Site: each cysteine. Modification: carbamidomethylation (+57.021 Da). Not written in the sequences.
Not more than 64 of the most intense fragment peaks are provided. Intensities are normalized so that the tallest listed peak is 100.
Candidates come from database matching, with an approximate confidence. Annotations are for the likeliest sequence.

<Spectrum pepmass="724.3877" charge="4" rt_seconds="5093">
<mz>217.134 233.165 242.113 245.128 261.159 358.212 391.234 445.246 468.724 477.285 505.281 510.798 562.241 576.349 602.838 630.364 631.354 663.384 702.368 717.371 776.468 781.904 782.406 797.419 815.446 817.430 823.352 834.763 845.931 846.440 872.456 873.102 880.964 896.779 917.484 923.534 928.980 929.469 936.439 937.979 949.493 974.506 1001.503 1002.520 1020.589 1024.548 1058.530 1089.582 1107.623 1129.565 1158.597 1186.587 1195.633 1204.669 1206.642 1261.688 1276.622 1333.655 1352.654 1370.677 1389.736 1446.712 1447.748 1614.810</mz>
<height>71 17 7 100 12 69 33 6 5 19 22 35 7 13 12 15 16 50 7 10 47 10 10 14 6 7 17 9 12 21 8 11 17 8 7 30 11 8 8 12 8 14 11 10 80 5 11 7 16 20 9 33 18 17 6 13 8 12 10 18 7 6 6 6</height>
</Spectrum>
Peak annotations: y3 +PFK = 391.234, y5 +GK = 576.349, y6 +S = 663.384, y7 +L = 776.468, y8 +F = 923.534, y9 +P = 1020.589, y9(2+) = 510.798, y10 +S = 1107.623, y11 +P = 1204.669, y11(2+) = 602.838, y12 +G = 1261.688, y12(2+) = 631.354, y14 +GA = 1389.736, y21(2+) = 1089.582, y23(2+) +PD = 1195.633, y23(3+) = 797.419, y24(3+) +F = 846.440, b2 +PF = 245.128, b3 +L = 358.212, b4 +F = 505.281, b6 +PD = 717.371, b10 = 1206.642, b14(2+) = 781.904, b15(2+) +A = 817.430, b16(2+) +G = 845.931, b18(2+) +PS = 937.979, b18-H2O(2+) = 928.980, b18-NH3(2+) = 929.469, a2 = 217.134, a4 = 477.285, internal-FL-CO = 233.165, internal-GPS = 242.113, internal-FL = 261.159, internal-SPFL = 445.246, internal-PFLSGK = 630.364, b14(2+) isotope = 782.406
Interpretation: PFLFPDYRIGLGEGAGPSPFLSGKPFK (confident)
Bonds covered: 16 of 26; From protein: Zinc finger protein 629 (ZNF629, Q9UEG4); Precursor neutral mass: 2893.522 Da

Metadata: The sample comes from Homo sapiens. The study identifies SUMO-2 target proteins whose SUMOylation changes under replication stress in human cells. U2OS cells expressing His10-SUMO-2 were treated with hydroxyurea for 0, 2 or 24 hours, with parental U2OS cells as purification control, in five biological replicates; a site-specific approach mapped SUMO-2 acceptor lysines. Sample details: strain: U2OS; treatment: untreated; time: 0 h; extract: His10-SUMO-2 conjugate purification (denaturing). enzyme=trypsin. The data were collected using HCD fragmentation.